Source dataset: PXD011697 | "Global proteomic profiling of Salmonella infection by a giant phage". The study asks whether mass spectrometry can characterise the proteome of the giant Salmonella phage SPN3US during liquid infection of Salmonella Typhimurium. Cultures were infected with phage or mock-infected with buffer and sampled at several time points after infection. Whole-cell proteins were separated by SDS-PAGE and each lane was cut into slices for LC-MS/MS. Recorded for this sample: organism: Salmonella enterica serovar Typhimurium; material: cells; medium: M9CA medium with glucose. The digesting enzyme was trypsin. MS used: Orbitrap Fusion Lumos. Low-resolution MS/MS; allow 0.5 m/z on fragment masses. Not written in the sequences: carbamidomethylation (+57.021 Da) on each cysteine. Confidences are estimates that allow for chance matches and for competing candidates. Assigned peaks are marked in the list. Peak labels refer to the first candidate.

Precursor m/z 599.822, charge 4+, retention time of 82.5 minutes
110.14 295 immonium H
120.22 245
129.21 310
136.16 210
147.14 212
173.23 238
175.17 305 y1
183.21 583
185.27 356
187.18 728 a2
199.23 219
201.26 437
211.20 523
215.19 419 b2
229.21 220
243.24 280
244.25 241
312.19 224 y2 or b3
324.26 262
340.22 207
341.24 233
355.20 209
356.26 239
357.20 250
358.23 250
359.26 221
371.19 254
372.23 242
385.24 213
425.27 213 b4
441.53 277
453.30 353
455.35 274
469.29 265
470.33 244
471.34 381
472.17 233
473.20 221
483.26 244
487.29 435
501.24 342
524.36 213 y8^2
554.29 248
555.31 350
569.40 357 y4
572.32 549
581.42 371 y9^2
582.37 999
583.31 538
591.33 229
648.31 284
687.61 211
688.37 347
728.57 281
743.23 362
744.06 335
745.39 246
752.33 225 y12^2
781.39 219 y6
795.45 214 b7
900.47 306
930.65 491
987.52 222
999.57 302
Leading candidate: ITPLIEQVQNVNHQ(deam)LVEQHR
Conf.: 60%
Other possibilities: ITPLIEQVQNVN(deam)HQLVEQHR (30%)
Localization is not certain.
Neutral mass: 2395.259 Da